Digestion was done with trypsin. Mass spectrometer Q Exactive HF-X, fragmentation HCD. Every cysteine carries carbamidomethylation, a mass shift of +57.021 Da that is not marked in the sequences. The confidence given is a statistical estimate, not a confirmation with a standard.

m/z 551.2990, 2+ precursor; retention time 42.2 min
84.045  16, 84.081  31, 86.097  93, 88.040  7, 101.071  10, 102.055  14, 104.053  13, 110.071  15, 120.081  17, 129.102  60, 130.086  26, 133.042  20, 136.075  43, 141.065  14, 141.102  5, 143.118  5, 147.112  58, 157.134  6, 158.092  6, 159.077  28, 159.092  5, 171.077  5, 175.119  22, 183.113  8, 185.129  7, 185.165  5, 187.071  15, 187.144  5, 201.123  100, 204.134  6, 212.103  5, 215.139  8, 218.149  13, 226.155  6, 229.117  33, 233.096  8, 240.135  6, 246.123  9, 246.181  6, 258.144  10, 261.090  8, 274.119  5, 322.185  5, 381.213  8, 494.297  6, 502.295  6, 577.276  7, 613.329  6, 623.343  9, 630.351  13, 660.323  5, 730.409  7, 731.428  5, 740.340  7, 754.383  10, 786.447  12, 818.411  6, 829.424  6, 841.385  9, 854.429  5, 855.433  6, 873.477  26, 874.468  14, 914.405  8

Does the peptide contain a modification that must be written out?
No, there is none to report.

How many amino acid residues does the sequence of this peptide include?
10 residues in total.

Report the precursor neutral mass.
It comes to 1100.583 Da, via (m/z − 1.00728) × 2.

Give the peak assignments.
y1	147.112
y4	502.295
y5	630.351
y7	786.447
y8	873.477
b2	229.117
y1-H2O	129.102
y1-NH3	130.086
y2-NH3	258.144
y5-NH3	613.329
a1	88.040
a2	201.123
imm(Q-NH3)	84.045
imm(K-NH3)	84.081
imm(L/I)	86.097
imm(Q)	101.071

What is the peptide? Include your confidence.
DLSGVQNLQK
P(correct): 99%

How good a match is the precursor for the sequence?
Calculated m/z: 551.2986; error: +0.8 ppm.

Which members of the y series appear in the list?
y1, y4, y5, y7 and y8.

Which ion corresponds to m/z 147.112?
That's y1 at m/z 147.112, in other words the last residue (K), charge 1+.